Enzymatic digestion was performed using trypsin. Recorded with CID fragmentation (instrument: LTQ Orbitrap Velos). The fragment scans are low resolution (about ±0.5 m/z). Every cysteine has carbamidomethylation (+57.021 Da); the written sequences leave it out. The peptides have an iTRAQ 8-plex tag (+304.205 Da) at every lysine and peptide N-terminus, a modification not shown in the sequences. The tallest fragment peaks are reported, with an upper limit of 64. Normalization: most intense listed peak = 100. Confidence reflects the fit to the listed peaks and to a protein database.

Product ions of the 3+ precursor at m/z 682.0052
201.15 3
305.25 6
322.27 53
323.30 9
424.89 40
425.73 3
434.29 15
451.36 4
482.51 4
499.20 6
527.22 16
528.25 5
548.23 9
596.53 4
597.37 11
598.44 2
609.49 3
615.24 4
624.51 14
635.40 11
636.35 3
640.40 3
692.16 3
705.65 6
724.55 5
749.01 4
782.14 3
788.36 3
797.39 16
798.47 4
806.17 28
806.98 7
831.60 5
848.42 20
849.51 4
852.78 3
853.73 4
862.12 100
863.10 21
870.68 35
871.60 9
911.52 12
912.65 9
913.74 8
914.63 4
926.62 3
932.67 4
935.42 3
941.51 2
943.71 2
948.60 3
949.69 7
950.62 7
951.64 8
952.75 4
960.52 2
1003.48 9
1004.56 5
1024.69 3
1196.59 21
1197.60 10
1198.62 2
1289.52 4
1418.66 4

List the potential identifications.
EYAENIGDGRSPEFR (confidence 0.99)

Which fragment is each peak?
y2-NH3 305.25; y2 322.27; y7^2+ 424.89; b1 434.29; y3 451.36; y8^2+ 482.51; y4 548.23; b2 597.37; b2 13C 598.44; y11^2+ 624.51; y5 635.40; y5 13C 636.35; a3 640.40; y13^2+ 724.55; b11^2+ 749.01; b4 or b12^2+ 797.39; y14^2+ 806.17; y7 848.42; y7 13C 849.51; b13^2+ 862.12; b5 911.52; b14-H2O^2+ 926.62; b14^2+ 935.42; y9-NH3 1003.48; y9-NH3 13C 1004.56; b6 1024.69; b8 1196.59; b8 13C 1197.60

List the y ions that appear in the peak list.
y2, y3, y4, y5, y7, y8, y11, y13 and y14.

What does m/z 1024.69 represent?
m/z 1024.69 corresponds to b6, i.e. the first 6 residues (EYAENI), charge 1+.